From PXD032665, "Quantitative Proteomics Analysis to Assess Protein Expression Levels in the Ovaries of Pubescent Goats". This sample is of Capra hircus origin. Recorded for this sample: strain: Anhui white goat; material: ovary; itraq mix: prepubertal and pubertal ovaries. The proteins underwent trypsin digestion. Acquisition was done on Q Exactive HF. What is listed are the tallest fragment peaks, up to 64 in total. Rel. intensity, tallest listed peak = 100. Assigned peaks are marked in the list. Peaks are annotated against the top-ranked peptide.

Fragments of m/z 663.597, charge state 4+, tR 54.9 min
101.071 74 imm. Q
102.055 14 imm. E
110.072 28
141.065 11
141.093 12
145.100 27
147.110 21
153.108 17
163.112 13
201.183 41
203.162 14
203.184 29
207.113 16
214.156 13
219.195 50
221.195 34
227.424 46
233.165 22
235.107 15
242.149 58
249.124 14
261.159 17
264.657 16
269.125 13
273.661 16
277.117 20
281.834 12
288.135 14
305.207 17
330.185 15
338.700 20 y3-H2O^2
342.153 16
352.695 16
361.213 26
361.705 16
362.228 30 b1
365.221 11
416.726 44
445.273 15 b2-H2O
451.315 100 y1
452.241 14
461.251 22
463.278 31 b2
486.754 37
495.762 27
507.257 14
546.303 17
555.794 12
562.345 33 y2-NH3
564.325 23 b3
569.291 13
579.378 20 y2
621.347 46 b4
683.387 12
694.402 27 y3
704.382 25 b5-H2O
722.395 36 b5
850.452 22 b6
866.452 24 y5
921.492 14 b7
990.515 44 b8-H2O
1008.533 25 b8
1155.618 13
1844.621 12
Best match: [iTRAQ8plex]-GTTGTQASFLQLFEGDDQK[iTRAQ8plex]
Match confidence: almost certain
Runners-up: nothing close
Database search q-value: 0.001; Protein: Adenylosuccinate lyase (ADSL, A0A8C2NZF4); Residues: 206-224; Observed mass: 2650.359 Da